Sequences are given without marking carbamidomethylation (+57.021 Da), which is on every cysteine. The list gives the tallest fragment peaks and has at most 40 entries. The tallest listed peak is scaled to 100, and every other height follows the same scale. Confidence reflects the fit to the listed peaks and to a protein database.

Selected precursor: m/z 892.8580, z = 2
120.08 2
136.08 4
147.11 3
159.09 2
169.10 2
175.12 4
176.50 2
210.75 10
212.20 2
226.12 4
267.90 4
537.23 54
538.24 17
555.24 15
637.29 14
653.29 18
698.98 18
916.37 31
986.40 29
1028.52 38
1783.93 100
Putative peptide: YTSWM(+15.99)NAMMDSFER 60%
Peak identities:
ion	m/z
immonium F	120.08
immonium Y	136.08
immonium W	159.09
y1	175.12
y5	653.29
y8	986.40

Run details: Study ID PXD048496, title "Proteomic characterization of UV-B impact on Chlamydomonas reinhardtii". Source organism: Chlamydomonas reinhardtii. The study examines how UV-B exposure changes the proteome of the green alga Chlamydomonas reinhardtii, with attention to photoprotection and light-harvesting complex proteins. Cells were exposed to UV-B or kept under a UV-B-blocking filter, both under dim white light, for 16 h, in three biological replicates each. Recorded for this sample: material: cells, membrane-enriched pellet; treatment: control (UV-B blocked); time: 16 h; medium: High Salt Medium. Proteins were proteolysed with trypsin. Acquired on Q Exactive HF.